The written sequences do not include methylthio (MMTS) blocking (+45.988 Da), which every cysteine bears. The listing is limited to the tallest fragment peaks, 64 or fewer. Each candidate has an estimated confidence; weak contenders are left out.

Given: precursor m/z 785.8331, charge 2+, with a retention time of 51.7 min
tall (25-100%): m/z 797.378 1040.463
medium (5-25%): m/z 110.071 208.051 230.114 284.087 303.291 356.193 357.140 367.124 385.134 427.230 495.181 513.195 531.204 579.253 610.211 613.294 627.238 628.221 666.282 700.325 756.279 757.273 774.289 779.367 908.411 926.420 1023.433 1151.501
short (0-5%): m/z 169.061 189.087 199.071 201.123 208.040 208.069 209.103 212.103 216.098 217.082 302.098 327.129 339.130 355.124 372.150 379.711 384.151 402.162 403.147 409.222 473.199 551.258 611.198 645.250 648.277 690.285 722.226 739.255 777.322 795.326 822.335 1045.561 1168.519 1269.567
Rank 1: EGDTQNEPSGEAHSL
Match confidence: very strong
Modifications: none | Monoisotopic mass: 1569.6543 Da | Error: -1.7 ppm | Explained intensity: 75% | Bond coverage: 9 of 14 | From protein: 17S U2 SnRNP complex component HTATSF1 (Htatsf1, Q8BGC0) | Protein's organism: Mus musculus | Neutral mass: 1569.652 Da | Cleavage: one end was not made by the enzyme | Order not fixed by the main ion series: E1-D3, G10-E11, H13-L15
What each peak is: [(356.193, "y3"), (427.230, "y4"), (613.294, "y6"), (700.325, "y7"), (797.378, "y8"), (926.420, "y9"), (1040.463, "y10"), (1168.519, "y11"), (1269.567, "y12"), (302.098, "b3"), (403.147, "b4"), (531.204, "b5"), (645.250, "b6"), (774.289, "b7"), (201.123, "y2-18"), (409.222, "y4-18"), (779.367, "y8-18"), (908.411, "y9-18"), (1023.433, "y10-17"), (1151.501, "y11-17"), (169.061, "b2-18"), (284.087, "b3-18"), (385.134, "b4-18"), (513.195, "b5-18"), (627.238, "b6-18"), (628.221, "b6-17"), (756.279, "b7-18"), (777.322, "parent-17^2+"), (189.087, "int DT-28"), (199.071, "int DT-18"), (209.103, "int AH"), (212.103, "int TQ-18"), (217.082, "int DT"), (230.114, "int TQ"), (372.150, "int QNE"), (402.162, "int GDTQ"), (473.199, "int TQNE"), (579.253, "int PSGEAH"), (110.071, "imm(H)")]

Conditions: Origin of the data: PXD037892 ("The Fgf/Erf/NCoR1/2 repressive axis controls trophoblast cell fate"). organism=Mus musculus. Sample details: strain: TSGFP trophoblast stem cell line; material: trophoblast stem cells; genotype: Tbl1x-3xFlag overexpression; treatment: PD0325901; dose: 3 µM; extract: anti-FLAG co-immunoprecipitation of nuclear extract, on-bead digest; method: Q Exactive HF. Proteins were digested with trypsin. Ion dissociation was performed by HCD.